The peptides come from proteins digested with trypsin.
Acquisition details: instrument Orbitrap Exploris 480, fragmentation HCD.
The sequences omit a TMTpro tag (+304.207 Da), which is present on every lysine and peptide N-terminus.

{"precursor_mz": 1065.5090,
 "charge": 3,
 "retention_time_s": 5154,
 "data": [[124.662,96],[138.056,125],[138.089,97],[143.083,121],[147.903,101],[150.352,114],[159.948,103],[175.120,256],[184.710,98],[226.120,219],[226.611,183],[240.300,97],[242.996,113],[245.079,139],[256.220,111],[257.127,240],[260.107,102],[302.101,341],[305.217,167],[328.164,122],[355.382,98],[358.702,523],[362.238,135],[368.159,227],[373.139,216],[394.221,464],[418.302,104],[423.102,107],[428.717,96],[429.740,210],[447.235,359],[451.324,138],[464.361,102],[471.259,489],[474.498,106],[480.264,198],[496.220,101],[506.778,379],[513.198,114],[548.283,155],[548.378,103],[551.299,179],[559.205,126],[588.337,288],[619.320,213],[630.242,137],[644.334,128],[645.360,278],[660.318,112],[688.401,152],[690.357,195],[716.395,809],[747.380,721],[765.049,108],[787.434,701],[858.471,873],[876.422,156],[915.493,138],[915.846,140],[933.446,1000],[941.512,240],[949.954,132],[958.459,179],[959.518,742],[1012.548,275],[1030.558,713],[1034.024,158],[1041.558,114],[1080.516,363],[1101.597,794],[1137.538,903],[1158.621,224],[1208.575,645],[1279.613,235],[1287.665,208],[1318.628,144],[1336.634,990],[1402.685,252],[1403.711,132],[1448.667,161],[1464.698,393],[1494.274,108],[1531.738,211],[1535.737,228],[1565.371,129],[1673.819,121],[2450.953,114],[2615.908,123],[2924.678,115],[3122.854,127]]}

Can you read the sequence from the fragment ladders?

The 3+ precursor at m/z 1065.5090 corresponds to a neutral mass of 3193.505 Da.

The y ladder begins at 19.018 (water plus a proton) and is read from the C-terminus:
y1 175.120: +156.102 = R
y(n) 447.235: +272.115 = unidentified residues
y(n) 548.283: +101.048 = T
y(n) 619.320: +71.037 = A
y(n) 690.357: +71.037 = A
y(n) 747.380: +57.023 = G
y(n) 876.422: +129.042 = E
y(n) 933.446: +57.024 = G
y(n) 1080.516: +147.070 = F
y(n) 1137.538: +57.022 = G
y(n) 1208.575: +71.037 = A
y(n) 1279.613: +71.038 = A
y(n) 1336.634: +57.021 = G
y(n) 1464.698: +128.064 = Q
y(n) 1535.737: +71.039 = A
Interval from the last y ion to the full peptide (MH+): 1658.78 = unidentified residues

b series from the N-terminal end, starting value H+ (1.007):
b1 362.238: +361.231 = G with the terminal +304.21
b3 588.337: +226.099 = perhaps E + P (order unknown)
b4 645.360: +57.023 = G
b5 716.395: +71.035 = A
b6 787.434: +71.039 = A
b7 858.471: +71.037 = A
b8 959.518: +101.047 = T
b9 1030.558: +71.040 = A
b10 1101.597: +71.039 = A
b11 1158.621: +57.024 = G
b12 1287.665: +129.044 = E
b13 1402.685: +115.020 = D
b14 1531.738: +129.053 = E

Between the cleavages of b 1531.738 and y 1535.737, by the precursor mass: 128.04 = perhaps Q, or A + G (order unknown)

These singly charged ions give only part of the sequence: G(226.099 Da)GAAATAAGEDE(128.04 Da)AQGAAGFGEGAAT(272.115 Da)R.

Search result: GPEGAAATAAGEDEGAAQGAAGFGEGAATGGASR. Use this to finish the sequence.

PE weighs 226.095, for the gap of 226.099.
GA weighs 128.059, for the gap of 128.04.
GGAS weighs 272.112, for the gap of 272.115.
Its calculated mass is 3193.483 Da, and the precursor gives 3193.505.

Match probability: 0.99
Interpreted peaks: internal-AA at 143.083, y1+ at 175.120, internal-ED at 245.079, internal-AQG at 257.127, internal-GED at 302.101, tag ion at 305.217, internal-GAAQ at 328.164, b1+ at 362.238, internal-AGED at 373.139, y5+ at 447.235, y6+ at 548.283, b3+ at 588.337, y7+ at 619.320, b4+ at 645.360, a5+ at 688.401, y8+ at 690.357, b5+ at 716.395, y9+ at 747.380, b6+ at 787.434, b7+ at 858.471, y10+ at 876.422, y11+ at 933.446, b8-H2O+ at 941.512, b8+ at 959.518, b9-H2O+ at 1012.548, b9+ at 1030.558, y12+ at 1080.516, b10+ at 1101.597, y13+ at 1137.538, b11+ at 1158.621, y14+ at 1208.575, y15+ at 1279.613, b12+ at 1287.665, y16-H2O+ at 1318.628, y16+ at 1336.634, b13+ at 1402.685, y17+ at 1464.698, b14+ at 1531.738, y18+ at 1535.737